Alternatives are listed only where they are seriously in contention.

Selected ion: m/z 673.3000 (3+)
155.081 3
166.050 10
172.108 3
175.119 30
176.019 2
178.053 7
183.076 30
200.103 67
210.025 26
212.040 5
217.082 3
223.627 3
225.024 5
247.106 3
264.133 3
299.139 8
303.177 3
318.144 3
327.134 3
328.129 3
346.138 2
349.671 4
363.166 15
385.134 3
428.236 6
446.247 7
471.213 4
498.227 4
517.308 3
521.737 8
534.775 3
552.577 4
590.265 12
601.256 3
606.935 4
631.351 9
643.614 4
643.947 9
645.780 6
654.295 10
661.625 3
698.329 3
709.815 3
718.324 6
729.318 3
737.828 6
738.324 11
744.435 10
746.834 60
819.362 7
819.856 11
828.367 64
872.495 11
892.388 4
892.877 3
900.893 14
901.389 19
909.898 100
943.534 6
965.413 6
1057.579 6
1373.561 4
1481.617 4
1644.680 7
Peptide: AQYYGQQHTGGEHDRDR
Chance of being right: 0.99
Modifications: none | Formula: C83H120N30O30 | Mass error: -0.2 ppm | Explained intensity: 76% | Bond coverage: 12 of 16 | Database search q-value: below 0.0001 | Order not fixed by the main ion series: A1-Q2, G10-E12, R15-D16
Fragment assignments: 172.11 a2, 175.12 y1, 183.08 b2-NH3, 200.10 b2, 223.63 y3^2+, 299.14 internal YY-CO, 327.13 internal YY, 346.14 b3-NH3, 349.67 y5^2+, 363.17 b3, 428.24 y3-H2O, 446.25 y3, 471.21 y8^2+, 521.74 y9^2+, 552.58 y14^3+, 590.27 y10^2+, 606.94 y15^3+, 645.78 y11-NH3^2+, 654.30 y11^2+, 698.33 y5, 709.82 y12-NH3^2+, 718.32 y12^2+, 729.32 b13^2+, 737.83 y13-H2O^2+, 738.32 y13-NH3^2+, 746.83 y13^2+, 819.36 y14-H2O^2+, 819.86 y14-NH3^2+, 828.37 y14^2+, 900.89 y15-H2O^2+, 901.39 y15-NH3^2+, 909.90 y15^2+, 965.41 y16-NH3^2+

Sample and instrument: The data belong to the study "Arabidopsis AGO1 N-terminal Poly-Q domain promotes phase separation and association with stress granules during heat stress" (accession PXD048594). Organism of origin: Arabidopsis thaliana. Experimental condition: material: seedlings, GFP immunoprecipitate. enzyme=trypsin. The mass spectrometer was Q Exactive Plus.